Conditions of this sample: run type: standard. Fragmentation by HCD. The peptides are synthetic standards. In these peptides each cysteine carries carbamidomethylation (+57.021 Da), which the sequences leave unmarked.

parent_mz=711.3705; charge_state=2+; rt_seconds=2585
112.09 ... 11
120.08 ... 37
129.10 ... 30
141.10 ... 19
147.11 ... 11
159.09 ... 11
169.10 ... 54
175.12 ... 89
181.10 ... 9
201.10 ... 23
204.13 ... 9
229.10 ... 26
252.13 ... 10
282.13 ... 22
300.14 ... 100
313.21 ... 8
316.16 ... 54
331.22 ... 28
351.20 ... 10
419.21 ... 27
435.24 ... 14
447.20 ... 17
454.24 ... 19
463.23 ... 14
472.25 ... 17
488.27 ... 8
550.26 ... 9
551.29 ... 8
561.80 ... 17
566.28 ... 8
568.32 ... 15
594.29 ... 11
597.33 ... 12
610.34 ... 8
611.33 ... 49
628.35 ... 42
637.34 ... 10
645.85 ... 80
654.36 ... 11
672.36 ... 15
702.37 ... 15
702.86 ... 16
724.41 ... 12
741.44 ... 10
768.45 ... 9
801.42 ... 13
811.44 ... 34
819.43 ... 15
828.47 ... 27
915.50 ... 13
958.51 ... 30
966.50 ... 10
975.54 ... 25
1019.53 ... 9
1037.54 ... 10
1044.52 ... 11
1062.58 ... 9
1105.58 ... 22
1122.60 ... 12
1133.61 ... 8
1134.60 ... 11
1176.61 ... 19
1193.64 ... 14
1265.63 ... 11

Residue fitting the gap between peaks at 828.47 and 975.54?
It works out to 147.07, which fits phenylalanine (F) (residue mass 147.07).

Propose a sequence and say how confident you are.
- MPAFFSLPAERR 99%

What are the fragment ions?
175.12,y_1 +R
331.22,y_2 +R
628.35,y_5 +PAE
741.44,y_6 +L
828.47,y_7 +S
975.54,y_8 +F
488.27,y_8²⁺
1122.60,y_9 +F
561.80,y_9²⁺
1193.64,y_10 +A
597.33,y_10²⁺
645.85,y_11²⁺ +P
229.10,b_2 +MP
300.14,b_3 +A
447.20,b_4 +F
313.21,y_2-H2O
610.34,y_5-H2O
611.33,y_5-NH3
724.41,y_6-NH3
811.44,y_7-NH3
958.51,y_8-NH3
1105.58,y_9-NH3
1176.61,y_10-NH3
637.34,y_11-NH3²⁺
282.13,b_3-H2O
201.10,a_2
419.21,a_4
702.37,precursor-H2O²⁺
702.86,precursor-NH3²⁺
141.10,internal-PA-CO
169.10,internal-PA
316.16,internal-PAF
454.24,internal-PAER
463.23,internal-PAFF
112.09,Imm-R-NH3
120.08,Imm-F

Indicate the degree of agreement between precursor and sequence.
Expected m/z 711.3715; deviation -1.5 ppm.

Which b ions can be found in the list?
b2, b3 and b4.

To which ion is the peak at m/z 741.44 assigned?
The peak at m/z 741.44 belongs to y_6, i.e. the last 6 residues (LPAERR), charge 1+.

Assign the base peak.
The ion b_3 accounts for m/z 300.14: the first 3 residues (MPA), charge 1+.